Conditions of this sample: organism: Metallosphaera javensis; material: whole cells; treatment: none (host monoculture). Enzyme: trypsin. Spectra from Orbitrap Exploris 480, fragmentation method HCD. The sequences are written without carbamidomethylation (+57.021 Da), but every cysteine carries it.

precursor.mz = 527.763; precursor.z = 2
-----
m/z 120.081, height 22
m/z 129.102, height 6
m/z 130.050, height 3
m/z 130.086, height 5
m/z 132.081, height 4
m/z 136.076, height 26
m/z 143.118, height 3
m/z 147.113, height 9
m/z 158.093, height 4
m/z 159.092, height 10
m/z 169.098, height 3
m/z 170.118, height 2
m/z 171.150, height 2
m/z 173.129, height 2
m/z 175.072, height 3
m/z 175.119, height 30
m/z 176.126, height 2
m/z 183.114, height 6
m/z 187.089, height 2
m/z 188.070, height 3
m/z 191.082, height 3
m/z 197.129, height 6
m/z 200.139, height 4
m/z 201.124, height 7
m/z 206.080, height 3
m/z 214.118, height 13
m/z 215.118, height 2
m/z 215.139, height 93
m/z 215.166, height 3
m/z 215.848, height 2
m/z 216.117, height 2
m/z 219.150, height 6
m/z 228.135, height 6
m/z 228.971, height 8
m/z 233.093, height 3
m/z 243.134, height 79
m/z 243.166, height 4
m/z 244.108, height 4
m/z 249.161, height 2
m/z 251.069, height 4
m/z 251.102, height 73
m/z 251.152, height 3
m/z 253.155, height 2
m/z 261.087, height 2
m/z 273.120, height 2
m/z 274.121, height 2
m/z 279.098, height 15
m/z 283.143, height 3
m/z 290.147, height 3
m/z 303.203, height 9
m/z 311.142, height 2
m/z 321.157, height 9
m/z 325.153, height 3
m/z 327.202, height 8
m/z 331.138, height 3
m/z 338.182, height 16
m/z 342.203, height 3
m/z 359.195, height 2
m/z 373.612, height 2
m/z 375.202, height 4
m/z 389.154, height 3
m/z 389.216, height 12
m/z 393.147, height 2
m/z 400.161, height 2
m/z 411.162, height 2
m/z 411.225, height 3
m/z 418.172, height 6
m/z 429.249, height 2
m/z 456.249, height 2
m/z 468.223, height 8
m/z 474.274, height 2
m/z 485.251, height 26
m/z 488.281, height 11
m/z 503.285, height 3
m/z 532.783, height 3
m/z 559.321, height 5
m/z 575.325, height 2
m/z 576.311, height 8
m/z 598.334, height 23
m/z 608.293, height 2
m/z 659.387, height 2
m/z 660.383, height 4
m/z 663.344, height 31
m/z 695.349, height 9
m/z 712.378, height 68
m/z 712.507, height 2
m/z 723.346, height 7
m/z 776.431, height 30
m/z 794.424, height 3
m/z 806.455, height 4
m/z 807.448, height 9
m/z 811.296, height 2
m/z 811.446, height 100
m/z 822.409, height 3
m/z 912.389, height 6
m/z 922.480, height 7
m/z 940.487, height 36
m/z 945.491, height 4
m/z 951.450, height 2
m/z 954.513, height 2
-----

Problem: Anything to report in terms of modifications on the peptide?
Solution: No, none.

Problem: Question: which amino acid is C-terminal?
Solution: K = lysine.

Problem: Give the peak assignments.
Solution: 129.10 [y1-H2O], 130.09 [y1-NH3], 136.08 [imm(Y)], 147.11 [y1], 159.09 [imm(W)], 251.10 [a2], 261.09 [b2-H2O], 279.10 [b2], 303.20 [y3], 331.14 [internal SWG], 418.17 [internal SSWG], 576.31 [y5], 663.34 [y6], 776.43 [y7]

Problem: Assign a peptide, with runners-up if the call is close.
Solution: DYLSSWGVK (fairly high)
Apparently also in the isolation window: IEVNLFYR (2+, m/z 527.29): 175.12 [y1], 243.13 [b2], 338.18 [y2], 342.20 [b3], 456.25 [b4], 485.25 [y3], 598.33 [y4], 712.38 [y5], 811.45 [y6], 940.49 [y7]